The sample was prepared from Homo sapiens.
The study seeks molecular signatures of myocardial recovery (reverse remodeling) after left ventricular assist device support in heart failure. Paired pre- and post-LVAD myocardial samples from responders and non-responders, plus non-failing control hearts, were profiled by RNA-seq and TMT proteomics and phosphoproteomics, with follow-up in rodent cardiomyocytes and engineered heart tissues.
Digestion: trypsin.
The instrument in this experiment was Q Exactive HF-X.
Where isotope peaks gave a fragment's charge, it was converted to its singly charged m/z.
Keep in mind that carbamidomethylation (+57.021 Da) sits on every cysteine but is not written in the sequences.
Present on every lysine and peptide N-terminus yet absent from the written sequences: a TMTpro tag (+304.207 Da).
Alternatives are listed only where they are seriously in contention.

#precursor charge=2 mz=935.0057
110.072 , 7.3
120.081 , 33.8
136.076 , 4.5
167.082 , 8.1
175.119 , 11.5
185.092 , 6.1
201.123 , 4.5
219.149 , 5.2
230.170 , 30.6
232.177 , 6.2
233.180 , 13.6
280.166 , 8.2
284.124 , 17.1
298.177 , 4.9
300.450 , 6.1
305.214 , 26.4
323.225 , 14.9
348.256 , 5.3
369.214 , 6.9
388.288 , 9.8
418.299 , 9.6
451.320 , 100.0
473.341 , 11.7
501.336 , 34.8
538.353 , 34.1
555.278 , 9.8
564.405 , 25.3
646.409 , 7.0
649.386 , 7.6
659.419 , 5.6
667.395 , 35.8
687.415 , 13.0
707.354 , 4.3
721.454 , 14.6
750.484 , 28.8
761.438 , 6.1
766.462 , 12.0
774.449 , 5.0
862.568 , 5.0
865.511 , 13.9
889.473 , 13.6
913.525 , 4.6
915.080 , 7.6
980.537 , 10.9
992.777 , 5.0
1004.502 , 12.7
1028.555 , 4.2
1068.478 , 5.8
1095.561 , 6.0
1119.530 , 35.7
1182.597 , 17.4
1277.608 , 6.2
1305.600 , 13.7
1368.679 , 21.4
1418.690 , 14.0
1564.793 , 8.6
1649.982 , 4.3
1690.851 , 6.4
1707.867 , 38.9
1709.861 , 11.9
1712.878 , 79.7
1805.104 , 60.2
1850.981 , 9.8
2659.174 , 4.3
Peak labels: 451.320: y1 | 564.405: y2 | 750.484: y3 | 865.511: y4 | 980.537: y5 | 1095.561: y6 | 1182.597: y7 | 1368.679: y8 | 501.336: b2 | 687.415: b3 | 774.449: b4 | 889.473: b5 | 1004.502: b6 | 1119.530: b7 | 1305.600: b8 | 1418.690: b9 | 473.341: a2 | 659.419: a3 | 1277.608: a8 | 305.214: tag ion
Possible identities:
- PVWSDDDWLK: almost certain
Modified residues: only the fixed ones
Elemental formula: C75[13C]14H131N15[15N]4O24
Explained intensity: 41%
Bonds covered: 8 of 9
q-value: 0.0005
From protein: Peptidyl-prolyl cis-trans isomerase E (PPIE, Q9UNP9)
Residues the ladder does not order: P1-V2